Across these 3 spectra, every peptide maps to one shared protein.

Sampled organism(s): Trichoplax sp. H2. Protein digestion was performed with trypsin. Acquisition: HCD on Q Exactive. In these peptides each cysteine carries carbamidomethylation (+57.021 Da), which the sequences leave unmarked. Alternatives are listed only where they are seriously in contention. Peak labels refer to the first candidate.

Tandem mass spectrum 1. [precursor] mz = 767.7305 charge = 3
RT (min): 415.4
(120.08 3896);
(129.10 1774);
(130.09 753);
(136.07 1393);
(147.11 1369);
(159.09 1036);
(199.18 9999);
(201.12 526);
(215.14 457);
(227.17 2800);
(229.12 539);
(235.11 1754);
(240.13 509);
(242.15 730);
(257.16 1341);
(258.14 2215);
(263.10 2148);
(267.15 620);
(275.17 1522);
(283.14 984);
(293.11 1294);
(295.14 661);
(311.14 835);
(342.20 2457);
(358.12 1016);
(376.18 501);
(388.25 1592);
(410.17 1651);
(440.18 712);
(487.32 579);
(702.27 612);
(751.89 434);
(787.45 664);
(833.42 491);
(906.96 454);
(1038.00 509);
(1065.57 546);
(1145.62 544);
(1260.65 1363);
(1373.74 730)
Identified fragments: 120.08 is Imm-F; 129.10 is y1-H2O; 130.09 is y1-NH3; 136.07 is Imm-Y; 147.11 is y1; 159.09 is Imm-W; 199.18 is a2; 201.12 is internal-LD-CO; 227.17 is b2; 229.12 is internal-LD; 235.11 is internal-DF-CO; 242.15 is internal-IQ; 257.16 is y2-H2O; 258.14 is y2-NH3; 263.10 is internal-DF; 267.15 is internal-FF-CO; 275.17 is y2; 283.14 is internal-FY-CO; 293.11 is internal-YE; 295.14 is internal-FF; 311.14 is internal-FY; 342.20 is b3; 376.18 is internal-LDF; 388.25 is y3; 410.17 is internal-DFF; 440.18 is internal-FYE; 487.32 is y4; 751.89 is y12^2+; 787.45 is y6; 833.42 is y13^2+; 906.96 is y14^2+; 1038.00 is y16^2+; 1145.62 is y9; 1260.65 is y10; 1373.74 is y11
Possible sequences:
1. LLDFFYEIDETKNWVIQK (confidence 99%)

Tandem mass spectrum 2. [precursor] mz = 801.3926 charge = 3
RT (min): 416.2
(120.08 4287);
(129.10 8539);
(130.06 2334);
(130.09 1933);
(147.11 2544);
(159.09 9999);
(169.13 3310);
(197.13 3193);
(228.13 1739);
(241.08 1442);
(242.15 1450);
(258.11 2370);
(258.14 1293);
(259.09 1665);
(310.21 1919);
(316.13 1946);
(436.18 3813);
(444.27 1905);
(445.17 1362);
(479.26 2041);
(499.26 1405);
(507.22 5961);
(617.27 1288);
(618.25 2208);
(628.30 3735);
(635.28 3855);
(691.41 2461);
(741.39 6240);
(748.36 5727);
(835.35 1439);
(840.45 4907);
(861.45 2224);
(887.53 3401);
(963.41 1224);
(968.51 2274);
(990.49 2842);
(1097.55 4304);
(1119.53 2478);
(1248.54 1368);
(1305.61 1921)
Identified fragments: 129.10 is y1-H2O; 130.09 is y1-NH3; 147.11 is y1; 159.09 is Imm-W; 228.13 is internal-VQ; 241.08 is internal-EE-H2O; 242.15 is internal-LQ; 258.11 is internal-QE; 258.14 is y2-H2O; 259.09 is internal-EE; 316.13 is internal-EW; 436.18 is y3; 445.17 is internal-EWE; 499.26 is b4; 507.22 is y4; 617.27 is y5-H2O; 618.25 is y5-NH3; 628.30 is b5; 635.28 is y5; 741.39 is b6; 748.36 is y6; 840.45 is b7; 861.45 is y7; 968.51 is b8; 990.49 is y8; 1097.55 is b9; 1119.53 is y9; 1305.61 is y10
Possible sequences:
1. QRVDEIVQEWEELLQACEK (confidence 99%)

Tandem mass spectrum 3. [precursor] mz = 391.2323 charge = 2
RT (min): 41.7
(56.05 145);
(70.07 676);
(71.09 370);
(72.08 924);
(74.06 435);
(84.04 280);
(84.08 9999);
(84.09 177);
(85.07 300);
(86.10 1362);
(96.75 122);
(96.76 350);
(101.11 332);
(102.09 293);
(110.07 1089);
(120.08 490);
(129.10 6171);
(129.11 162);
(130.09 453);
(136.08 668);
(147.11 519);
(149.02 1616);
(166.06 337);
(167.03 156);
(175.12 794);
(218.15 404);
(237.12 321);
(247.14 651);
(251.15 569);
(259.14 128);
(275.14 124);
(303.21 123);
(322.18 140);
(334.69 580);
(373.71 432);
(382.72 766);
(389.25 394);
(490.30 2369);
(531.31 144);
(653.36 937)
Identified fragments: 84.04 is Imm-E-H2O; 84.08 is Imm-K-NH3; 86.10 is Imm-L/I; 101.11 is Imm-K; 110.07 is Imm-H; 129.10 is y1-H2O; 130.09 is y1-NH3; 147.11 is y1; 218.15 is y2; 251.15 is b2; 322.18 is b3; 334.69 is y6^2+; 382.72 is parent-NH3^2+; 531.31 is y5
Possible sequences:
1. LHAIEAK (confidence 95%)

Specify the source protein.
Spectrin beta chain (TRIADDRAFT_32414, B3SAT8, Trichoplax adhaerens).